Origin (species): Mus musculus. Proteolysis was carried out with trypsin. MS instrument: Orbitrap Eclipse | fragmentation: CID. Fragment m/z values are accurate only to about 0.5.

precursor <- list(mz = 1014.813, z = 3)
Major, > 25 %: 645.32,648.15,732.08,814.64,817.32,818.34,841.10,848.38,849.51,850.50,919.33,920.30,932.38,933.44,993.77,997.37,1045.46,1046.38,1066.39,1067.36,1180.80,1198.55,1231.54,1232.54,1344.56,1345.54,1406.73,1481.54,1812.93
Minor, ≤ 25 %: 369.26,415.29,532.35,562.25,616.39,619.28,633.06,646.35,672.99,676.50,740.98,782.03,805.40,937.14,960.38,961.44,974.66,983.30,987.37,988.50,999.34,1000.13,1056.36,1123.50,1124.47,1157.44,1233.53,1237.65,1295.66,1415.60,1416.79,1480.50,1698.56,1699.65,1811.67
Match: [+229.1629]-GDMDSLAFGGGGGEFALWLDGDLYHGR, secure, 99%
PTMs: a TMT 6/10/11-plex tag on the N-terminus
Theoretical neutral mass: 3041.4181 Da
Bond coverage: 16 of 26
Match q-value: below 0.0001
From protein: Oxidation resistance protein 1 (Oxr1, Q4KMM3)
Residues: 811-837
Taxon: Mus musculus
Neutral mass: 3041.417 Da
Order not fixed by the main ion series: G1-D4, S5-L6, A7-F8, G21-D22, H25-R27
Peaks accounted for: y3 (369.26); y4 (532.35); y5 (645.32); y7 (817.32); y8 (932.38); y9 (1045.46); y10 (1231.54); y10^2 (616.39); y11 (1344.56); y11^2 (672.99); y12 (1415.60); y13^2 (782.03); y18^2 (960.38); y23^2 (1198.55); b4 (648.15); b6 (848.38); b8 (1066.39); b9 (1123.50); b9^2 (562.25); b11 (1237.65); b11^2 (619.28); b13^2 (676.50); b14 (1480.50); b14^2 (740.98); b15^2 (814.64); b17 (1811.67); b18^2 (999.34); b19^2 (1056.36); b15-H2O^2 (805.40); b16-H2O^2 (841.10); b7 or y26^3 (919.33); y5 isotope (646.35); y7 isotope (818.34); b6 isotope (849.51); y8 isotope (933.44); y9 isotope (1046.38); b8 isotope (1067.36); b9 isotope (1124.47); y10 isotope (1232.54); y12 isotope (1416.79)